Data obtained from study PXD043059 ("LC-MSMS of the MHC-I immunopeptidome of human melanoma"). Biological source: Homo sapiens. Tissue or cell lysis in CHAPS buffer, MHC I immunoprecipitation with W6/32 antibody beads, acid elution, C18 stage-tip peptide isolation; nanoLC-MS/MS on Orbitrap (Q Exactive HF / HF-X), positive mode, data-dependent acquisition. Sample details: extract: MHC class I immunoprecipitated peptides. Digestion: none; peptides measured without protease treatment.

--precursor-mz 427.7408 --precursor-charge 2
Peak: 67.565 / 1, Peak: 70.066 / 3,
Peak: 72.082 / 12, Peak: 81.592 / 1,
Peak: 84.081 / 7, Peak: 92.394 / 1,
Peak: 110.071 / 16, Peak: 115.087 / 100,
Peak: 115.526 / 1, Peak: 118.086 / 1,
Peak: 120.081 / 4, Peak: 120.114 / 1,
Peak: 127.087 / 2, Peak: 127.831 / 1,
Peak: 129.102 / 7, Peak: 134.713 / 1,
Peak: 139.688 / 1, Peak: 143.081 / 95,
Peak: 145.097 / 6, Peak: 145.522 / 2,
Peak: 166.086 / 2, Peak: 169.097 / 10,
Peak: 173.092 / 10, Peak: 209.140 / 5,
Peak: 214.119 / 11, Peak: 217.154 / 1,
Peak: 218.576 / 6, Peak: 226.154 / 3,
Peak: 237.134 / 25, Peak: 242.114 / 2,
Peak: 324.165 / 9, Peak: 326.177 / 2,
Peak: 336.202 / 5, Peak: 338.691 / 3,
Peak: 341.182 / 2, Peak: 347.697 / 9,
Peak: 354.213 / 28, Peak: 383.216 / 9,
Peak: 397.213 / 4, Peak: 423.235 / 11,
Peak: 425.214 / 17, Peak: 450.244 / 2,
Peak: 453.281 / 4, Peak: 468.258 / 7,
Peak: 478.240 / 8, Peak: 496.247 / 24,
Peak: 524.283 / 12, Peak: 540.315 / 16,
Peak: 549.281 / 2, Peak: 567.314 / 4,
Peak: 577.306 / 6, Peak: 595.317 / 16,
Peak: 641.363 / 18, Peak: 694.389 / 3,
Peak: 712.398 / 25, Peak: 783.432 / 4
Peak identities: {"y1": 118.086, "y2": 217.154, "y3": 354.213, "y4": 453.281, "y5": 540.315, "y6": 641.363, "y7": 712.398, "y8": 783.432, "b2": 143.081, "b3": 214.119, "y3-H2O": 336.202, "y7-H2O": 694.389, "y7-H2O^2+": 347.697, "y8-H2O^2+": 383.216, "a2": 115.087, "int. AT-CO": 145.097, "int. AT": 173.092, "int. VH-CO": 209.140, "int. VH": 237.134, "int. SVH": 324.165, "int. SVHV": 423.235, "int. TSVH": 425.214, "imm(V)": 72.082, "imm(H)": 110.071}
Match: AAATSVHVV
Reliability: near certain
Other contenders: nothing close
Mods: none | Molecular formula: C37H63N11O12 | Calculated mass: 853.4658 Da | Explained intensity: 75% | From protein: Rho GTPase-activating protein 17 (ARHGAP17, Q68EM7) | Species: Homo sapiens | Measured neutral mass: 853.467 Da | Order taken from the database: none